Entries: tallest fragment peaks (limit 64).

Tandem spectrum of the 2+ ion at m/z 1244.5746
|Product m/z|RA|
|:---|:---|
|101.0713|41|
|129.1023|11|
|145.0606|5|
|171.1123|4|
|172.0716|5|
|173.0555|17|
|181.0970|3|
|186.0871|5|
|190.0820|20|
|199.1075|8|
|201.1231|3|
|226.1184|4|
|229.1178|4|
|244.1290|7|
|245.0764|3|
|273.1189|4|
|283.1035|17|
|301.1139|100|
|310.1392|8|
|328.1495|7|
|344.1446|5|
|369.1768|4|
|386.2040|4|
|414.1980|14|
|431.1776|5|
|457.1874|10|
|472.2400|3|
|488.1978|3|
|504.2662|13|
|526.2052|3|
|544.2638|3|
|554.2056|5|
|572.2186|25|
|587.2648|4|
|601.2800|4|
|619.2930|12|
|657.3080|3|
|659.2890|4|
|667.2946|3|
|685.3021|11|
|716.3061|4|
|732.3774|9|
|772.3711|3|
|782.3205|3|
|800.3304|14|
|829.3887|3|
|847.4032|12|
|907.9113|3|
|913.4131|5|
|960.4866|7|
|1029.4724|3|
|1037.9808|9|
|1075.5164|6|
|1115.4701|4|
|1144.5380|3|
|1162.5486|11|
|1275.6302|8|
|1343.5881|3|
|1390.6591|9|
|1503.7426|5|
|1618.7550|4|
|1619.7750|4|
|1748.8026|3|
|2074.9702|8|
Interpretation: DGQLPTEEDIDLSDIDLDKDEL, firm
PTMs: none; Formula: C104H166N24O46; Calculated monoisotopic mass: 2487.1388 Da; Precursor error: -1.7 ppm; Cleavages seen: 14 of 21; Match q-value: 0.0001; Order not shown by the fragments: D1-G2, P5-E8, K19-L22
Identified fragments: 101.0713 [imm(Q)]; 145.0606 [a2]; 171.1123 [PT-CO internal]; 173.0555 [b2]; 181.0970 [PT-H2O internal]; 186.0871 [GQ internal]; 199.1075 [PT internal]; 201.1231 [LS internal]; 229.1178 [DI internal]; 244.1290 [DK internal]; 245.0764 [ED internal]; 273.1189 [a3]; 283.1035 [b3-H2O]; 301.1139 [b3]; 310.1392 [PTE-H2O internal]; 328.1495 [PTE internal]; 344.1446 [DID internal]; 386.2040 [a4]; 414.1980 [b4]; 431.1776 [DLSD internal]; 472.2400 [DLDK internal]; 488.1978 [DKDE internal]; 504.2662 [y4]; 572.2186 [PTEED internal]; 601.2800 [y5-H2O]; 619.2930 [y5]; 685.3021 [PTEEDI internal]; 732.3774 [y6]; 829.3887 [y7-H2O]; 847.4032 [y7]; 960.4866 [y8]; 1029.4724 [y18-NH3++]; 1037.9808 [y18++]; 1075.5164 [y9]; 1144.5380 [y10-H2O]; 1162.5486 [y10]; 1275.6302 [y11]; 1390.6591 [y12]; 1503.7426 [y13]; 1618.7550 [y14]; 2074.9702 [y18]

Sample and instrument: The biological source of the sample is Drosophila melanogaster. Proteins were cut into peptides with trypsin. Instrument: Q Exactive, HCD.